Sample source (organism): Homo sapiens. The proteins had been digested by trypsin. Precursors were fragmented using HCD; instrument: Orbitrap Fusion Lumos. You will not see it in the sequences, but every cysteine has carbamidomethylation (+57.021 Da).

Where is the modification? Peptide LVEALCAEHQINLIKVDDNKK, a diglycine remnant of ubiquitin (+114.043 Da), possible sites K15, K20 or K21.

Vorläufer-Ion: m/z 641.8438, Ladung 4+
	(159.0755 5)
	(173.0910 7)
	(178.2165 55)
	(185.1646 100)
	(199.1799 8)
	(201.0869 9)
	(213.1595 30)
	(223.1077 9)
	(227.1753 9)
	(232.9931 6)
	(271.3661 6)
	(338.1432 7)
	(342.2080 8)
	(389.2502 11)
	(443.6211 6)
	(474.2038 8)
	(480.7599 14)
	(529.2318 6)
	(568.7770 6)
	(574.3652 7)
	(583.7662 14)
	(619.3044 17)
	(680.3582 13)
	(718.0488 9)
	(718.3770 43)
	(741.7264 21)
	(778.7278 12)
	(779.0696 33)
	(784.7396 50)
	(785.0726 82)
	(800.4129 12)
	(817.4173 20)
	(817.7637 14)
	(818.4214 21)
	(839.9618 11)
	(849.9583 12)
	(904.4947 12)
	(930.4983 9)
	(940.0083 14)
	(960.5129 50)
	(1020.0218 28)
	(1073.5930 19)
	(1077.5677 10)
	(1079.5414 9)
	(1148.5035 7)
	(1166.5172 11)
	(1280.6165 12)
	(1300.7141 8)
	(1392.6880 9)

Answer: K15 (LVEALCAEHQINLIK[+114.0429]VDDNKK). For y5 at 619.3044 and y6 at 718.3770, K15 gives a match and placement on K20 gives none. There is a fit between y5 at 619.3044 and y6 at 718.3770 and K15, and none between y5 at 619.3044 and y6 at 718.3770 and K21.

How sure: secure, 99%
Peak annotations: 389.2502 [y3]; 619.3044 [y5]; 718.3770 [y6]; 960.5129 [y7]; 480.7599 [y7 2+]; 1073.5930 [y8]; 1300.7141 [y10]; 839.9618 [y13 2+]; 904.4947 [y14 2+]; 940.0083 [y15 2+]; 1020.0218 [y16 2+]; 680.3582 [y16 3+]; 718.0488 [y17 3+]; 741.7264 [y18 3+]; 784.7396 [y19 3+]; 817.7637 [y20 3+]; 213.1595 [b2]; 342.2080 [b3]; 1079.5414 [b18-H2O 2+]; 185.1646 [a2]; 173.0910 [int. EA-CO]; 199.1799 [int. LI-CO]; 201.0869 [int. EA]; 227.1753 [int. LI]; 474.2038 [int. EALC]; 785.0726 [y19 3+ iso1]